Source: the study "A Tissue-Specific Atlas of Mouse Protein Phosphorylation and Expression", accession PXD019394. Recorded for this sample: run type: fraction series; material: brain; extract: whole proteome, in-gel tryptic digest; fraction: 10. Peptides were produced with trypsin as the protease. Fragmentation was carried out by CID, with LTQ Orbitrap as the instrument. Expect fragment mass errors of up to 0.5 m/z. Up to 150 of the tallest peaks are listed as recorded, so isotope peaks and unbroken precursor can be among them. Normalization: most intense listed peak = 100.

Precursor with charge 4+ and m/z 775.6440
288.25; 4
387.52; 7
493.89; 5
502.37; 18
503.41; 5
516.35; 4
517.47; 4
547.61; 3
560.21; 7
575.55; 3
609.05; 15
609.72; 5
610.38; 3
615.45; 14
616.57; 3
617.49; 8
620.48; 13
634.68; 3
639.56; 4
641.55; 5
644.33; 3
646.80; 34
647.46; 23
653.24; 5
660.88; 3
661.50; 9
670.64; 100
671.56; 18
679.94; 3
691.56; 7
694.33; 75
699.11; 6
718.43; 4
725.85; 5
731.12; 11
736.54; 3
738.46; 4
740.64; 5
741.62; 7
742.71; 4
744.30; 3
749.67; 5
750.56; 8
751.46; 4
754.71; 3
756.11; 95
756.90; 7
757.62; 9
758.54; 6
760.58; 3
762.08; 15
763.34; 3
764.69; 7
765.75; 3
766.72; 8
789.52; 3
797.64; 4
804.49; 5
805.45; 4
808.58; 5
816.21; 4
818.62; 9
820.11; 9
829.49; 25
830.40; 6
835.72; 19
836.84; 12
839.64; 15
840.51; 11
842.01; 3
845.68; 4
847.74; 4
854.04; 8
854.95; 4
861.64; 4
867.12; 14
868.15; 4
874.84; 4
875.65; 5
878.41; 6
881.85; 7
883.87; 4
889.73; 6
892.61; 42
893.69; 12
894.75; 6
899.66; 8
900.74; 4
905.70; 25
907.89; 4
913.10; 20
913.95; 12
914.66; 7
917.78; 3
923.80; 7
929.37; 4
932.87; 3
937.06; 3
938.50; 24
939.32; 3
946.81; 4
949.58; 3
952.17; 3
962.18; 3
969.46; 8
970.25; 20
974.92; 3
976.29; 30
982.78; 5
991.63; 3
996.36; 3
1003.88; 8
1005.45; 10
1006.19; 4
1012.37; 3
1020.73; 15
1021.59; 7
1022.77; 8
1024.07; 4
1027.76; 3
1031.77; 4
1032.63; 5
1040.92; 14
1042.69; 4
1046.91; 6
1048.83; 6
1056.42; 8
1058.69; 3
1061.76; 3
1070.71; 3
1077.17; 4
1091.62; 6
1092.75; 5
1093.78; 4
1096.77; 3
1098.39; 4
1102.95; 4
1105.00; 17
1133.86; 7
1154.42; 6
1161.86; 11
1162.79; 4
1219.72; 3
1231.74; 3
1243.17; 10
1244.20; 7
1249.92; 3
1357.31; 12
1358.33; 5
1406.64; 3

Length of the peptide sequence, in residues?
29 residues in total.

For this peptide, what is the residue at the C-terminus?
Arginine, written R.

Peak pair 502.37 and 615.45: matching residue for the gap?
The match is leucine or isoleucine (L/I): gap 113.08, residue mass 113.08.

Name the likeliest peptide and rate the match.
HGANIHDQLYDGATALFLAAQGGYLDVIR (prob. 0.99)

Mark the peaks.
670.64 -> b19+++; 756.11 -> b22+++; 694.33 -> b20+++; 892.61 -> y8; 646.80 -> b18+++; 976.29 -> y19++; 829.49 -> b24+++; 938.50 -> b27+++; 913.10 -> b17++; 502.37 -> y4; 1105.00 -> b21++ or y21-H2O++; 839.64 -> b16++; 1020.73 -> y9; 615.45 -> y5; 867.12 -> b25+++; 1040.92 -> b20++; 1357.31 -> b26++; 893.69 -> y8 isotope; 1161.86 -> b23++; 1243.17 -> b24++; 1005.45 -> b19++; 818.62 -> y7-NH3; 661.50 -> b12++; 1021.59 -> y9 isotope; 1091.62 -> y10; 503.41 -> y4 isotope; 288.25 -> y2; 616.57 -> y5 isotope

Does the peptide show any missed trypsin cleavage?
Zero missed sites.

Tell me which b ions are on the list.
b12, b16, b17, b18, b19, b20, b22, b23, b24, b25, b26 and b27.

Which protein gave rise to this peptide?
Ankyrin repeat domain 29 (Ankrd29, D3YVV3), residues 134 to 162.